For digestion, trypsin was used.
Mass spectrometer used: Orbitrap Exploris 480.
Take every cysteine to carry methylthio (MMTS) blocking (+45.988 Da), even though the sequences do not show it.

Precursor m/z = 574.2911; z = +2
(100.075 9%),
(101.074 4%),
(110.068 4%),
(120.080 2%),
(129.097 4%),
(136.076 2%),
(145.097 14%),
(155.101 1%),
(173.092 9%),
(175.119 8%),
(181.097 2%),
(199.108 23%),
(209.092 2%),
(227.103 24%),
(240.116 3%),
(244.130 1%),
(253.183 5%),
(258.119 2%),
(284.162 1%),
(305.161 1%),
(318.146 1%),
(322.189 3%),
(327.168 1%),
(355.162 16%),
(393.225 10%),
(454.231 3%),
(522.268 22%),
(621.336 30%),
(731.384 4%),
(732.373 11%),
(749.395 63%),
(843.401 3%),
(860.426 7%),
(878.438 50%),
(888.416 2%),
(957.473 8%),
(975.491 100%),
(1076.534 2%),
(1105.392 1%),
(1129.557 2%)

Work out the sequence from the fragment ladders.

For precursor m/z 574.2911 and charge 2+: neutral mass 1146.568 Da.

With water plus a proton (19.018) as the starting point, the y ladder from the C-terminus reads:
y1 175.119: +156.101 = R
y2 322.189: +147.070 = F
y3 393.225: +71.036 = A
y4 522.268: +129.043 = E
y5 621.336: +99.068 = V
y6 749.395: +128.059 = Q
y7 878.438: +129.043 = E
y8 975.491: +97.053 = P
y9 1076.534: +101.043 = T
Intact peptide (MH+) less the final y ion: 71.04 = A

The matched peptide is ATPEQVEAFR, calculated mass 1146.567 Da.

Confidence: 99%
Explained peaks:
* 175.12 = y1
* 322.19 = y2
* 393.23 = y3
* 522.27 = y4
* 621.34 = y5
* 749.40 = y6
* 878.44 = y7
* 975.49 = y8
* 1076.53 = y9
* 173.09 = b2
* 305.16 = y2-NH3
* 731.38 = y6-H2O
* 732.37 = y6-NH3
* 860.43 = y7-H2O
* 957.47 = y8-H2O
* 145.10 = a2
* 181.10 = int TP-H2O
* 199.11 = int TP
* 209.09 = int PE-H2O
* 227.10 = int PE
* 355.16 = int PEQ
* 454.23 = int PEQV
* 120.08 = F immonium